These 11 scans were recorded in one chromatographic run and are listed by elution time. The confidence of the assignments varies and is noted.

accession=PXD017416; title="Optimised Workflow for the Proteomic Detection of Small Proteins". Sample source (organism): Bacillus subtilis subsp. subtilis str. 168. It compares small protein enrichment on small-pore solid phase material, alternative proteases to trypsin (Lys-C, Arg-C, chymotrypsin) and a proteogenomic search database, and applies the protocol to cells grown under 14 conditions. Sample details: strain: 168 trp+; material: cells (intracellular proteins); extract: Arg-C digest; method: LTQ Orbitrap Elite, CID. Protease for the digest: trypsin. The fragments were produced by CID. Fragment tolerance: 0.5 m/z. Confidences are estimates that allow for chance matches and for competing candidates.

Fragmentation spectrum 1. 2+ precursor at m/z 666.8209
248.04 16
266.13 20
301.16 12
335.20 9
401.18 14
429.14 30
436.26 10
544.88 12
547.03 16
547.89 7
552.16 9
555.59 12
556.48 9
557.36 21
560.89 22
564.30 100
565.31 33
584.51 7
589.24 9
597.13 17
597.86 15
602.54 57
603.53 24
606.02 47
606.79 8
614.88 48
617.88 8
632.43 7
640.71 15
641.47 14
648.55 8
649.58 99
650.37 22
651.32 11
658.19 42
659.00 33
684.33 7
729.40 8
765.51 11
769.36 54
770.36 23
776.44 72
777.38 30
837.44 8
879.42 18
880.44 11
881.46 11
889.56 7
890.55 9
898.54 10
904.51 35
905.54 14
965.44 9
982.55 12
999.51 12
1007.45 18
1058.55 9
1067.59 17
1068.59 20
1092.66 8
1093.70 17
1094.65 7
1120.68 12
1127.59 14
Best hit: GAHYKPDYPER
Reliability: high, 90%
PTMs: none
Formula: C60H85N17O18
Precursor mass error: +1.0 ppm
Measured neutral mass: 1331.627 Da
Order not shown by the fragments: G1-H3, P6-D7, Y8-R11
Annotated peaks:
266.13  b3
401.18  y3 or a4
429.14  b4
557.36  b5
564.30  y4
565.31  y4 M+1
658.19  p-H2O²⁺
769.36  b7
770.36  b7 M+1
776.44  y6
777.38  y6 M+1
904.51  y7
905.54  y7 M+1
1067.59  y8

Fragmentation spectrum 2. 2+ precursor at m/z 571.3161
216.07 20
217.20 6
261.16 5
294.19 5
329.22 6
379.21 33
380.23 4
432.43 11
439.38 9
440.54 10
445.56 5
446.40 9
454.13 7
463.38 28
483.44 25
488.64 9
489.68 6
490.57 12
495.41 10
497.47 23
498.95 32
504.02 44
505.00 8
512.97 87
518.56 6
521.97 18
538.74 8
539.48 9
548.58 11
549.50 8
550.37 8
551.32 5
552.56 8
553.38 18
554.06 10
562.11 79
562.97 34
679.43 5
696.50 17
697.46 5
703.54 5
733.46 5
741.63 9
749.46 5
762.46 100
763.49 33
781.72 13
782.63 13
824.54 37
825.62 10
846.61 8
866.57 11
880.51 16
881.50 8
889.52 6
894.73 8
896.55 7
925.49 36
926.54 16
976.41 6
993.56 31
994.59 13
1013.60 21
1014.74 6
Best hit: KFYQEKTVV
Reliability: high, 90%
PTMs: none
Formula: C54H84N12O15
Precursor mass error: -0.2 ppm
Measured neutral mass: 1140.618 Da
Order not shown by the fragments: Q4-E5
Annotated peaks:
439.38  b3
446.40  y4
512.97  b8²⁺
550.37  b4-NH3
562.11  p-H2O²⁺
679.43  b5-NH3
696.50  b5
697.46  b5 M+1
703.54  y6
824.54  b6
825.62  b6 M+1
866.57  y7
925.49  b7
926.54  b7 M+1
1013.60  y8
1014.74  y8 M+1

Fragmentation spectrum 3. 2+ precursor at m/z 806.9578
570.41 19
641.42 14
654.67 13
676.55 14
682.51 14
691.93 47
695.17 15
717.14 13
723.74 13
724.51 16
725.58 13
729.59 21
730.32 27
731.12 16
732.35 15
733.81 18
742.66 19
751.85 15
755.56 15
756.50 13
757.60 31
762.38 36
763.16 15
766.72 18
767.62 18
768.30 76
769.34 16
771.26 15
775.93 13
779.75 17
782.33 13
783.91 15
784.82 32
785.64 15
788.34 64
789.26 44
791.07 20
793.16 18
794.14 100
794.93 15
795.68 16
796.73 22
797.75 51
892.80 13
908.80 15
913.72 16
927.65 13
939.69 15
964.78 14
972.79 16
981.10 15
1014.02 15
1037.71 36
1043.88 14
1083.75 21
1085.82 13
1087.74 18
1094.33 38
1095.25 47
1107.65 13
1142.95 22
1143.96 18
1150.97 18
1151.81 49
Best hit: not identified
Measured neutral mass: 1611.901 Da

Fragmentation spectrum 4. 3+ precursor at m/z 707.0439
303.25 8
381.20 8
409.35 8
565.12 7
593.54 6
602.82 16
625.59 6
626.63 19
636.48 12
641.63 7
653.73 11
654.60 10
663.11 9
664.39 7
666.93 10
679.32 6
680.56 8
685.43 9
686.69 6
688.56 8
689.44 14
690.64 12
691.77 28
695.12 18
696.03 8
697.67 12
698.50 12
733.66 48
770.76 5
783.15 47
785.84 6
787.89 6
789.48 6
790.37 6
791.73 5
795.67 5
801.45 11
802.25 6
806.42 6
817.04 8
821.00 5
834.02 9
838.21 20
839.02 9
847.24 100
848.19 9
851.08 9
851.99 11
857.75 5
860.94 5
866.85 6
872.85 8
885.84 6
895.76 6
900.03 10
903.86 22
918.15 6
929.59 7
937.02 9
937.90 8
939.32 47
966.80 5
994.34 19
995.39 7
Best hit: ELAIQVSEELYKIGQDKR
Reliability: high, 95%
PTMs: none
Formula: C93H155N25O31
Precursor mass error: -10.5 ppm
Measured neutral mass: 2118.110 Da
Order not shown by the fragments: E1-L2, S7-E8, E9-D16, K17-R18
Annotated peaks:
303.25  y2
602.82  y15³⁺
625.59  y10²⁺
626.63  y16³⁺
733.66  y12²⁺
783.15  y13²⁺
847.24  y14²⁺
900.03  b16-H2O²⁺
903.86  y15²⁺
939.32  y16²⁺

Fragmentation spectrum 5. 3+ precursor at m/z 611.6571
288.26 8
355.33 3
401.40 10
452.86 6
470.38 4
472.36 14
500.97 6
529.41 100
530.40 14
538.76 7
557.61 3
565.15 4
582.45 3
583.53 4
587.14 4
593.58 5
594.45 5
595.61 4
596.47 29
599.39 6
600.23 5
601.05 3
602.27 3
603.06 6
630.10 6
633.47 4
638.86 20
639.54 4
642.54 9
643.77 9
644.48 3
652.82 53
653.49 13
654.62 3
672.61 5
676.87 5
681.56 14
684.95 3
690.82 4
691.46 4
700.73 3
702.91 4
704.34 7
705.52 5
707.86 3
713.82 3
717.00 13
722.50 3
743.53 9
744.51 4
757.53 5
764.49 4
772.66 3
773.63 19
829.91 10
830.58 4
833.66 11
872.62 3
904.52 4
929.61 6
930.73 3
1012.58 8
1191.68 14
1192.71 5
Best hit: DGYIVVEGRAKDQINR
Reliability: moderate, 80%
Also possible: something else (very low, 20%)
Measured neutral mass: 1831.949 Da
Annotated peaks:
500.97  y8²⁺
529.41  y9²⁺
652.82  b12²⁺
773.63  y6
829.91  b15²⁺
833.66  b8

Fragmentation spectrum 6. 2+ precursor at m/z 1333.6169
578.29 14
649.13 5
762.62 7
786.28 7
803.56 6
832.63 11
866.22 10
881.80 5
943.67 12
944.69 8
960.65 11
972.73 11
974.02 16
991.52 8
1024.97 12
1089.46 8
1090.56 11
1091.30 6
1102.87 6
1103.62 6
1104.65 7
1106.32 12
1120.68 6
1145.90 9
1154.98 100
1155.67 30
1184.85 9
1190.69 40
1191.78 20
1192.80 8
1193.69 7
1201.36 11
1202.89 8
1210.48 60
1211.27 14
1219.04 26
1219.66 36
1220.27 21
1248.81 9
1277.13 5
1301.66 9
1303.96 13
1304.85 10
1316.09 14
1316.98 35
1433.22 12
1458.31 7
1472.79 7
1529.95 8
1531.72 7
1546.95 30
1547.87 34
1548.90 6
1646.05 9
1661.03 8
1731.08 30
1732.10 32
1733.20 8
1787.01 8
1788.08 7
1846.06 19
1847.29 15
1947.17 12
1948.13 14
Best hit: NDEPYTTDAINEITEQMNQLAKK
Reliability: very high, 99%
PTMs: none
Formula: C112H180N30O43S
Precursor mass error: -13.1 ppm
Measured neutral mass: 2665.219 Da
Order not shown by the fragments: N1-E3, A9-I10, N11-E12, T14-E15, M17-K23
Annotated peaks:
803.56  b7-H2O
832.63  y7
866.22  y15²⁺
943.67  y8-NH3
944.69  y8-NH3 M+1
960.65  y8
1024.97  y18²⁺
1103.62  b10-NH3
1106.32  y19²⁺
1120.68  b10
1145.90  y20-H2O²⁺
1154.98  y20²⁺
1190.69  y10
1191.78  y10 M+1
1210.48  y21-H2O²⁺
1303.96  y11
1304.85  y11 M+1
1529.95  y13-NH3
1546.95  y13
1547.87  y13 M+1
1731.08  y15
1732.10  y15 M+1
1846.06  y16
1947.17  y17
1948.13  y17 M+1

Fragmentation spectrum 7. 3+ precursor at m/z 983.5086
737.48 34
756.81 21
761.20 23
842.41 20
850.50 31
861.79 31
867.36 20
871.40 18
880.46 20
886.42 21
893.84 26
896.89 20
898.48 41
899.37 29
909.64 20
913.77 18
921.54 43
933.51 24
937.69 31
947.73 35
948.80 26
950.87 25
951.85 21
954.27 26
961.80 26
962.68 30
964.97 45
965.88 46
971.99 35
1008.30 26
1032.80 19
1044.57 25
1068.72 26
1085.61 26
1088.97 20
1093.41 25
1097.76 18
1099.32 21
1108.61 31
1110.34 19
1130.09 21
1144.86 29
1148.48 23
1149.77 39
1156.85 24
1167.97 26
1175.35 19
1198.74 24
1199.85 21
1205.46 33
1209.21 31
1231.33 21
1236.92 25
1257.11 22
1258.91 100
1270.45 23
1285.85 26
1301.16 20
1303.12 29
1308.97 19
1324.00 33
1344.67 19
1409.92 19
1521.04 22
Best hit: not identified
Measured neutral mass: 2947.504 Da

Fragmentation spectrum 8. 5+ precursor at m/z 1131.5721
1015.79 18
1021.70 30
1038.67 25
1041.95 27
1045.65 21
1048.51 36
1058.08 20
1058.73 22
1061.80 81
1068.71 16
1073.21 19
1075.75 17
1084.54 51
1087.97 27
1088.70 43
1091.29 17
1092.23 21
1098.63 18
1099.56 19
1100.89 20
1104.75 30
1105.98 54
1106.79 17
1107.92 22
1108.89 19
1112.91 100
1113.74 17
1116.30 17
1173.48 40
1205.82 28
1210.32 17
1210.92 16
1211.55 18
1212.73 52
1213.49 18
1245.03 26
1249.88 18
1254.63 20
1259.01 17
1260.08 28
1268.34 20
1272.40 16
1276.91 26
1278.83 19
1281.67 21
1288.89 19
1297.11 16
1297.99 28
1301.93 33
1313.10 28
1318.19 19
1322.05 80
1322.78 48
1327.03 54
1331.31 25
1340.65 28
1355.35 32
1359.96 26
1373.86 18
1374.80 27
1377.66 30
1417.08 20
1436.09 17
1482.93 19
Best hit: no peptide assigned
Measured neutral mass: 5652.824 Da

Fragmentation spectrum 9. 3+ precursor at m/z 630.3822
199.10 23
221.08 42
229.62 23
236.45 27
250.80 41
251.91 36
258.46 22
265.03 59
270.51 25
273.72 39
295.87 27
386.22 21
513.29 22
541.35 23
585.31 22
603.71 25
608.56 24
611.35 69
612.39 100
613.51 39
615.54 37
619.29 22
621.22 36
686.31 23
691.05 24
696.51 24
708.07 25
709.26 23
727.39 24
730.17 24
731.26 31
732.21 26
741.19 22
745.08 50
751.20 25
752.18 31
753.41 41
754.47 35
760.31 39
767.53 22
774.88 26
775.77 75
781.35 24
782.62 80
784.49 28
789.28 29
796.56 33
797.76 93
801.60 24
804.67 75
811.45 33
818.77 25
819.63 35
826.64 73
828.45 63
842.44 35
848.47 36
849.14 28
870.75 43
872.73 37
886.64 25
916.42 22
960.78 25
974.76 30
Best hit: no peptide assigned
Measured neutral mass: 1888.125 Da

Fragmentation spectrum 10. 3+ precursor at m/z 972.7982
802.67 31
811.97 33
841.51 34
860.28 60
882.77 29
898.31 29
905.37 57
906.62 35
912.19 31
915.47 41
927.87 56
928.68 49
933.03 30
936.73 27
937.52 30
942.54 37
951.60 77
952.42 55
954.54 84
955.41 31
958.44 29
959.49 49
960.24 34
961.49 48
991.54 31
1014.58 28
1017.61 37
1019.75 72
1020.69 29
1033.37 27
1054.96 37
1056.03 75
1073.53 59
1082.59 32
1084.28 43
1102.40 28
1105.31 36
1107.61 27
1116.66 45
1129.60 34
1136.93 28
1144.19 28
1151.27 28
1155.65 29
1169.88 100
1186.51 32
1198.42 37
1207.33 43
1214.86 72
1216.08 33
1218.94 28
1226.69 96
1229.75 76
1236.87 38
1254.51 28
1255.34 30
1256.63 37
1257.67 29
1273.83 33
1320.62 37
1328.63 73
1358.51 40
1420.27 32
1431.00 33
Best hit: unidentified
Measured neutral mass: 2915.373 Da

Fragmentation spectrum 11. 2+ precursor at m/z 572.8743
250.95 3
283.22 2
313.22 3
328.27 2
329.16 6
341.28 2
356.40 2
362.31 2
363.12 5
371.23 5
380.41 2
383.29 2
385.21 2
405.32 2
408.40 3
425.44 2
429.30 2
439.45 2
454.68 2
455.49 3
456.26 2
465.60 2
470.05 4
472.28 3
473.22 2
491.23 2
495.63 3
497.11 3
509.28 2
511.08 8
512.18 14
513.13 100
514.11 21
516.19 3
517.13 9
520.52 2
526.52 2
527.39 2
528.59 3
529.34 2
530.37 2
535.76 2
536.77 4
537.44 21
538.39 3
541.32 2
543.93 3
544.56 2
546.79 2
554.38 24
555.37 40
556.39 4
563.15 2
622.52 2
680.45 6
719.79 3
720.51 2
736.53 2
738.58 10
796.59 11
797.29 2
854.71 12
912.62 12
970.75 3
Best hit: no reliable match
Measured neutral mass: 1143.734 Da